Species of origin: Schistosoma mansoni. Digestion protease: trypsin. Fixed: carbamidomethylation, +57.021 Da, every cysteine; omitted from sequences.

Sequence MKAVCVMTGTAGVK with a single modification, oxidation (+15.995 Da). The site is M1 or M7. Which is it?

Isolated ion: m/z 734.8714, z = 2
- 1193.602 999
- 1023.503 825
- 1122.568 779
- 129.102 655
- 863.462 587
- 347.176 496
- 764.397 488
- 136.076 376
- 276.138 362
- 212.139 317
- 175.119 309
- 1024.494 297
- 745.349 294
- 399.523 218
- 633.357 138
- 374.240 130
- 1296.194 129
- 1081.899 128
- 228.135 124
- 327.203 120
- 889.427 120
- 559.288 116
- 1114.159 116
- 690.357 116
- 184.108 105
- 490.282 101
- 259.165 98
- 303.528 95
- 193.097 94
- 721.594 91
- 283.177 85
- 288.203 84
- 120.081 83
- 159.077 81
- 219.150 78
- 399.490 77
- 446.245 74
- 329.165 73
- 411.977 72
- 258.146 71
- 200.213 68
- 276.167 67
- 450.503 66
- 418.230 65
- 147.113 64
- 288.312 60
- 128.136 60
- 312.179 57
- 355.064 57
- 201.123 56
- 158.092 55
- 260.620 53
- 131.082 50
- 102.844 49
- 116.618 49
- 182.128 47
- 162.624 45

Site = M1; peptide = M(ox)KAVCVMTGTAGVK. What is seen for y10 at 1023.503, y11 at 1122.568 and y12 at 1193.602 fits M1 and does not fit M7.

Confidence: firm
Peak identities:
y12: 1193.602
y10: 1023.503
y11: 1122.568
y1-H2O: 129.102
y9: 863.462
b3: 347.176
y8: 764.397
b2: 276.138
b2-CH4SO: 212.139
y7: 633.357
y4: 374.240
int. AGV: 228.135
b3-CH4SO: 283.177
int. TG: 159.077
b4: 446.245
b3-H2O: 329.165
y1: 147.113
int. TG-CO: 131.082